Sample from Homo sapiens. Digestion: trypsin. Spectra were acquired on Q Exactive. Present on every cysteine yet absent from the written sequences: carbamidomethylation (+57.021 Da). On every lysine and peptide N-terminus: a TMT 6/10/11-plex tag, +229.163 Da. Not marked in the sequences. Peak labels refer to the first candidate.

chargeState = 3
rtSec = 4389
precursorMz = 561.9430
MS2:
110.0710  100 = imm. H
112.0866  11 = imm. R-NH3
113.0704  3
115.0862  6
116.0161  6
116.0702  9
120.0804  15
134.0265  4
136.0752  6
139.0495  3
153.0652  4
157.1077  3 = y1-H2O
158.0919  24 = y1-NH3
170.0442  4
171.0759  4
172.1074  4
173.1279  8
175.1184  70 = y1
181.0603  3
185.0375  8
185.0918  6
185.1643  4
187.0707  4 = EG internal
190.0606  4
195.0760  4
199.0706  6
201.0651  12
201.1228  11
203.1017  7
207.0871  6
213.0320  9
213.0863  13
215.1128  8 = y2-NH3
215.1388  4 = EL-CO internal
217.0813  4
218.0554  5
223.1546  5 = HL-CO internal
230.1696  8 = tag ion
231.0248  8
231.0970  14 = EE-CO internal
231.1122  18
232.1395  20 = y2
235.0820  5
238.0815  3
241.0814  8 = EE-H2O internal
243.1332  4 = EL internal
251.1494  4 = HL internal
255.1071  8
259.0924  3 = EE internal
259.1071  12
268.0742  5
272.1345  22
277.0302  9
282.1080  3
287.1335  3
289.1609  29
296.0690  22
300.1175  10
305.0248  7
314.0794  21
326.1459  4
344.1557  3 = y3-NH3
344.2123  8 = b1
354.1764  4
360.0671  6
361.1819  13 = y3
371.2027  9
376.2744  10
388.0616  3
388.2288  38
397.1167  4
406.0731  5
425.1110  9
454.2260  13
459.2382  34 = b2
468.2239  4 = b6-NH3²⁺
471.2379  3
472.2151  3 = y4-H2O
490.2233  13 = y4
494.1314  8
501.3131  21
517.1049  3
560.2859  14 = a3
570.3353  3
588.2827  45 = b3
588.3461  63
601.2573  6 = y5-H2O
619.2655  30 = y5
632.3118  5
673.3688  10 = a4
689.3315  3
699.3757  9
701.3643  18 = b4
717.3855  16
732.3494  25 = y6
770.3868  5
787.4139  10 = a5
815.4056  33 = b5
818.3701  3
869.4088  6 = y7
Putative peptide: NDELNHLEEEGR
Probability correct: 99%
Mass error: +0.5 ppm; Matched intensity: 48%; Cleavages seen: 11 of 11; Protein: E3 ubiquitin-protein ligase RNF213 (RNF213, Q63HN8); Position in protein: 4192-4203; Order not shown by the fragments: none